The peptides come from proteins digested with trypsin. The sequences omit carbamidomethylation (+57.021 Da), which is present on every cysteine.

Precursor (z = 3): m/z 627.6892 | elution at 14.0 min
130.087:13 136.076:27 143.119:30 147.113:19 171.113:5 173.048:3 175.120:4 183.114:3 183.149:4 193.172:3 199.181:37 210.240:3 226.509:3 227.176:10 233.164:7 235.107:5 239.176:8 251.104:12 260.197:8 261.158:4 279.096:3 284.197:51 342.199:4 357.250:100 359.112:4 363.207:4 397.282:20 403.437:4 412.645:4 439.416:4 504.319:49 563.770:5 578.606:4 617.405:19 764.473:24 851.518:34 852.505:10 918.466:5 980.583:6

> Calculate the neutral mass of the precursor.
With 1.00728 as the proton mass, (m/z − 1.00728) × 3 = 1880.046 Da.

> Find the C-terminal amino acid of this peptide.
K = lysine.

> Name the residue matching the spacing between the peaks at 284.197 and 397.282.
The two peaks differ by 113.085; this matches leucine or isoleucine (L/I), residue mass 113.084.

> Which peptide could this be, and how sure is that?
1. GLILLDYNQSFLFPLK (99%)

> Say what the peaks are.
147.113 is y1, 260.197 is y2, 357.250 is y3, 504.319 is y4, 617.405 is y5, 764.473 is y6, 171.113 is b2, 284.197 is b3, 397.282 is b4, 130.087 is y1-NH3, 143.119 is a2, 199.181 is internal LI-CO, 227.176 is internal LI, 233.164 is internal FL-CO, 235.107 is internal SF, 251.104 is internal DY-CO, 261.158 is internal FL, 279.096 is internal DY, 136.076 is immonium Y

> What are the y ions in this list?
y1, y2, y3, y4, y5 and y6.

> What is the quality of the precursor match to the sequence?
Using the theoretical m/z of 627.6889, one obtains an error of +0.5 ppm.